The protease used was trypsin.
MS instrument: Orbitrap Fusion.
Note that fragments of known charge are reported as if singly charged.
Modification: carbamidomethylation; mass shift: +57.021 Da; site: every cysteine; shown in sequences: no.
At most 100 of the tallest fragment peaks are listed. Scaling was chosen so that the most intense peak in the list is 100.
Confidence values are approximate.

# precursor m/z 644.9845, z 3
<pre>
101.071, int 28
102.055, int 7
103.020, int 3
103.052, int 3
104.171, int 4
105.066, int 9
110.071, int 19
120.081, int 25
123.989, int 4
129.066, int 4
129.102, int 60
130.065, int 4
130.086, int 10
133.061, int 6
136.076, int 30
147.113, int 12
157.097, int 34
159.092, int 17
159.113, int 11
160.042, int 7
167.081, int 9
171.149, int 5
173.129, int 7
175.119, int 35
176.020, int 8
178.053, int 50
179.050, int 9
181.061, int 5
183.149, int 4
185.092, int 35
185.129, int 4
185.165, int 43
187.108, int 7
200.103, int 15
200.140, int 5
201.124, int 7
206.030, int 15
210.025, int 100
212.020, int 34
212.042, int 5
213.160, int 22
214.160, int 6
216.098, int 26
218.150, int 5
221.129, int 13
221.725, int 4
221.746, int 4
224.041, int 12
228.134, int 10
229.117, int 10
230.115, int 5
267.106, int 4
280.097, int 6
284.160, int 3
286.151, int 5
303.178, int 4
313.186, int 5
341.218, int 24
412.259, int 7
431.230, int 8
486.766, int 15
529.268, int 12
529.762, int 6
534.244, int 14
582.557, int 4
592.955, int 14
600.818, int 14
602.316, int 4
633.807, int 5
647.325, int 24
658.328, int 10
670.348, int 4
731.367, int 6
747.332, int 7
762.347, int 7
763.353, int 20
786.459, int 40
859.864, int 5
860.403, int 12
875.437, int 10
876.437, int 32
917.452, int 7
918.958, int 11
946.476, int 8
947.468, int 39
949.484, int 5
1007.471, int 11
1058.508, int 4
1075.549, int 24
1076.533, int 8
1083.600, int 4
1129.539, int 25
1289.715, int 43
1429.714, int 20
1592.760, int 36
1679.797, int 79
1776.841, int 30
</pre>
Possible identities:
1. GVPSYNDLDADERVQVR (98%)
Mods: none | Molecular formula: C81H129N25O30 | Share of listed intensity explained: 30% | Measured neutral mass: 1931.932 Da
Assignments: 101.07 = immonium Q, 102.06 = immonium E, 129.10 = a2+, 136.08 = immonium Y, 157.10 = b2+, 175.12 = y1+, 284.16 = int VPS, 486.77 = y8++, 592.96 = y15+++, 600.82 = y10++, 658.33 = y11++, 786.46 = y6+, 1429.71 = y12+, 1592.76 = y13+, 1679.80 = y14+, 1776.84 = y15+